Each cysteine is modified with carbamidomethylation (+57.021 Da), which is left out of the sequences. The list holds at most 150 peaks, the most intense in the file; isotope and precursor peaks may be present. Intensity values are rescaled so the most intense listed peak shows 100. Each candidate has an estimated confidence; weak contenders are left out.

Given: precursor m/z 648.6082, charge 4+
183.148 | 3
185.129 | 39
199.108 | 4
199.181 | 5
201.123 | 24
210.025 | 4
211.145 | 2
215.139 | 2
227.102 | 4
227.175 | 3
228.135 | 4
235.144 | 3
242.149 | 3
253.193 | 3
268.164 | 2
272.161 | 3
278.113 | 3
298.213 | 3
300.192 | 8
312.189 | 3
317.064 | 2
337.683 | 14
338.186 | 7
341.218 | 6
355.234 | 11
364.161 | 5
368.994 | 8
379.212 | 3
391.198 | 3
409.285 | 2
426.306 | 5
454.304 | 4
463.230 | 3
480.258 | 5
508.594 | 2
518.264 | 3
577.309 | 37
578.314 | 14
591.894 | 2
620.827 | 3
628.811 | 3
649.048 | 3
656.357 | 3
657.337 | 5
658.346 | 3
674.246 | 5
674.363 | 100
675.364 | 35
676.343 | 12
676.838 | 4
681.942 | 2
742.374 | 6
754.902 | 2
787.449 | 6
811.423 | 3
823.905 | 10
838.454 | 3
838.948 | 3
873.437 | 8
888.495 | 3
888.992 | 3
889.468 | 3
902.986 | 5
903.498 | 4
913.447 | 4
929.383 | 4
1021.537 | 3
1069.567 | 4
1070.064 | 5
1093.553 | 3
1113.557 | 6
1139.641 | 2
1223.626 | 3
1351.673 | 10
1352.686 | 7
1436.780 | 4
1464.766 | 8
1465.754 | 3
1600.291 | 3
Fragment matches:
674.36: y6
185.13: b2
577.31: y5
675.36: y6 13C
337.68: y6^2+
578.31: y5 13C
355.23: b4
338.19: y6^2+ 13C
787.45: y7
199.18: internal-LI-CO
657.34: y6-NH3
480.26: y4
902.99: b17^2+
1070.06: y19^2+ 13C
364.16: internal-PEH
426.31: a5
227.10: internal-PE
199.11: internal-PT
454.30: b5
1069.57: y19^2+
463.23: y4-NH3
379.21: y3
838.45: y15^2+
227.18: internal-LI
298.21: b3
183.15: internal-IP-CO
658.35: y6-NH3 13C
242.15: internal-QI
656.36: y6-H2O
211.15: internal-IP
Top hit: ALIGVPEHVSFRDLAAQIPPTFGR, probability 90%
Mods: none; Elemental formula: C119H187N33O32; Calculated monoisotopic mass: 2590.4020 Da; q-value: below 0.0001; Observed mass: 2590.404 Da

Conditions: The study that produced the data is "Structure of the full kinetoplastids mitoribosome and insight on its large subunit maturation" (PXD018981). The study's record names Leishmania tarentolae and Trypanosoma cruzi cruzi. Protein cleavage by trypsin. Measurements were performed with Q Exactive as the instrument.